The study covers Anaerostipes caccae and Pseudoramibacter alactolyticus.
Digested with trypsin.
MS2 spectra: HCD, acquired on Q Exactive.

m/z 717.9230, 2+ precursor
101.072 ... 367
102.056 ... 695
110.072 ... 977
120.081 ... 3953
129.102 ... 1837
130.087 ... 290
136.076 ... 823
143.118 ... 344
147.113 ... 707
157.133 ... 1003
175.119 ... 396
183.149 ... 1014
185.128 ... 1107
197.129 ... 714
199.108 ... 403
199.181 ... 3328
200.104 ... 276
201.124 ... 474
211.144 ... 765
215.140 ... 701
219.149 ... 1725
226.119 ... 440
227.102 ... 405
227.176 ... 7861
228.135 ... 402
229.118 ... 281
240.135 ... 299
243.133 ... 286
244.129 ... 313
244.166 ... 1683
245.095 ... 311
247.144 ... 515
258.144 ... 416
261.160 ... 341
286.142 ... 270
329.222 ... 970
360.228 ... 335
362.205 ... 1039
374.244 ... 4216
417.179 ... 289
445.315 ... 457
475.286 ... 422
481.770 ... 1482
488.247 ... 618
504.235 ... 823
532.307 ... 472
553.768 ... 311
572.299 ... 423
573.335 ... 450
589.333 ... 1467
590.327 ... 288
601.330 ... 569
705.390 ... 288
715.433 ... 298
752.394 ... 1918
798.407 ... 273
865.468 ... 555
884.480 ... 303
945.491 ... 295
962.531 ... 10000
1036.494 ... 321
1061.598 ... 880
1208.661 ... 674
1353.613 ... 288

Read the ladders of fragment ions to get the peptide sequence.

The precursor m/z of 717.9230 at charge 2+ translates to a neutral mass of 1433.831 Da.

y ladder from the C-terminus, baseline water + proton = 19.018:
y1 147.113: +128.095 = K
y3 362.205: +215.092 = a gap consistent with N + T, or Q + S
y4 475.286: +113.081 = L/I
y5 532.307: +57.021 = G
y6 589.333: +57.026 = G
y7 752.394: +163.061 = Y
y8 865.468: +113.074 = L/I
y9 962.531: +97.063 = P
y10 1061.598: +99.067 = V
y11 1208.661: +147.063 = F
Step from the last y ion to MH+: 226.18 = perhaps L/I + L/I

b series, read from the N-terminus, starting from a proton (1.007):
b2 227.176: +226.169 = perhaps L/I + L/I
b3 374.244: +147.068 = F

These singly charged ions give only part of the sequence: {226.169}FVPLYGGL{215.092}K. Leu and Ile weigh the same, so both are written L.

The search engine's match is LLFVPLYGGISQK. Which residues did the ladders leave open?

LL accounts for the 226.169 gap (calc. 226.168).
SQ accounts for the 215.092 gap (calc. 215.091).
Calculated mass 1433.828 Da; observed 1433.831 Da.

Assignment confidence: very strong, 99%
What each peak is: 147.113 [y1] | 362.205 [y3] | 475.286 [y4] | 532.307 [y5] | 589.333 [y6] | 752.394 [y7] | 865.468 [y8] | 962.531 [y9] | 481.770 [y9(2+)] | 1061.598 [y10] | 1208.661 [y11] | 227.176 [b2] | 374.244 [b3] | 129.102 [y1-18] | 130.087 [y1-17] | 258.144 [y2-17] | 572.299 [y6-17] | 945.491 [y9-17] | 199.181 [a2] | 183.149 [int(PL-28)] | 197.129 [int(VP)] | 201.124 [int(IS)] | 211.144 [int(PL)] | 219.149 [int(FV-28)] | 228.135 [int(GGI)] | 247.144 [int(FV)] | 261.160 [int(LF)] | 360.228 [int(LFV)] | 488.247 [int(PLYGG)] | 601.330 [int(PLYGGI)] | 101.072 [Q immonium] | 120.081 [F immonium] | 136.076 [Y immonium]